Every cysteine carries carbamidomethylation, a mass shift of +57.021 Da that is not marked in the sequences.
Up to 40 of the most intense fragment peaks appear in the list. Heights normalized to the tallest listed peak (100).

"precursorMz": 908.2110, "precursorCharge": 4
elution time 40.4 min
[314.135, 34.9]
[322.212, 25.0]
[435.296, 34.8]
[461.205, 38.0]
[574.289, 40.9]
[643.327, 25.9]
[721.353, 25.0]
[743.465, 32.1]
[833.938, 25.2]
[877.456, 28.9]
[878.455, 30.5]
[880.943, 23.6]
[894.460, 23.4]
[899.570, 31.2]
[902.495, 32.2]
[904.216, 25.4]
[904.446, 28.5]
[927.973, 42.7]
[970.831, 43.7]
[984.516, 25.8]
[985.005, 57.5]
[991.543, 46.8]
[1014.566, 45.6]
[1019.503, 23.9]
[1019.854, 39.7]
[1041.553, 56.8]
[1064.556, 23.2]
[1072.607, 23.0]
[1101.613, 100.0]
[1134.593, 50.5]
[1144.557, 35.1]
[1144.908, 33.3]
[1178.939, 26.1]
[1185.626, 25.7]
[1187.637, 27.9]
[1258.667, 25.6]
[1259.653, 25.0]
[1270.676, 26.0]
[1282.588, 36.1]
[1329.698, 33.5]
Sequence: PTDFLFTSESVTEGHPDKIADQISDGVLDAIIAK, probability 90%
PTMs: none
Formula: C161H253N39O56
Calculated mass: 3628.8148 Da
Precursor mass error: +0.0 ppm
Intensity explained: 33%
Bonds covered: 10 of 33
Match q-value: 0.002
Taxon: Myxococcus xanthus
Measured neutral mass: 3628.815 Da
Order taken from the database: P1-D3, T7-H15, P16-D21, Q22-I23, G26-V27, L28-K34
Peak identities: b3 314.135, b4 461.205, b5 574.289, b6 721.353, y7 743.465, y9 899.570, y19 2+ 991.543, y10 1014.566, y29 3+ 1019.503, y11 1101.613, b21 2+ 1144.557

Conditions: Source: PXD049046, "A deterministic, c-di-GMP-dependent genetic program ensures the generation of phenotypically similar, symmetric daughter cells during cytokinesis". The sample under study is from Myxococcus xanthus. Recorded for this sample: material: cells; treatment: biotin 100 µM and cephalexin 35 µg/ml; time: 4 h; medium: 1% CTT liquid medium; extract: streptavidin enrichment of biotinylated proteins, on-bead tryptic digest. Peptides were generated by digestion with trypsin. The instrument was Orbitrap Exploris 480, and the fragmentation method was HCD.